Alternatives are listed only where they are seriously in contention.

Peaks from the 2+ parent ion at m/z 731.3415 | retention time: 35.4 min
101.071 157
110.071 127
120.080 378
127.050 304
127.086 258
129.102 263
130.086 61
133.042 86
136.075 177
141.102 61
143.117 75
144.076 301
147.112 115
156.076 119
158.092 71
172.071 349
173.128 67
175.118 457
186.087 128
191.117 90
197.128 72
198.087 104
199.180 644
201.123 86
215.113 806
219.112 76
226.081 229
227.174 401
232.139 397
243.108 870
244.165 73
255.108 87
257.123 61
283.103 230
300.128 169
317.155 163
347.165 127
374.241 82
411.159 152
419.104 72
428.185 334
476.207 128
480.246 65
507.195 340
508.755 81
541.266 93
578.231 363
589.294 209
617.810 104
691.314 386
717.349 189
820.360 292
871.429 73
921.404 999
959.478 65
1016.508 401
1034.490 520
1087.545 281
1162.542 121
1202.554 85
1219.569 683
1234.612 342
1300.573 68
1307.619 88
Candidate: [+57.0215]-NAGQITELAGC[+57.0215]DR [70%]
Peak annotations: 175.118 -> y1; 507.195 -> y4; 578.231 -> y5; 691.314 -> y6; 820.360 -> y7; 921.404 -> y8; 1034.490 -> y9; 1162.542 -> y10; 1219.569 -> y11; 172.071 -> b1; 243.108 -> b2; 300.128 -> b3; 428.185 -> b4; 541.266 -> b5; 158.092 -> y1-NH3; 226.081 -> b2-NH3; 283.103 -> b3-NH3; 411.159 -> b4-NH3; 144.076 -> a1; 215.113 -> a2; 186.087 -> int GQ; 257.123 -> int AGQ; 101.071 -> imm(Q); 133.042 -> imm(C(cam))

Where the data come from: Organism(s): Phaeodactylum tricornutum. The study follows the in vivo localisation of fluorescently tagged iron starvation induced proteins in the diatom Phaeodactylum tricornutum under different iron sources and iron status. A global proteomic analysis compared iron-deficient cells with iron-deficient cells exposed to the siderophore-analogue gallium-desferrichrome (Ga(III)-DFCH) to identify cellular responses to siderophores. Recorded for this sample: material: cells. Cleavage enzyme: trypsin. Instrument used: Q Exactive Plus.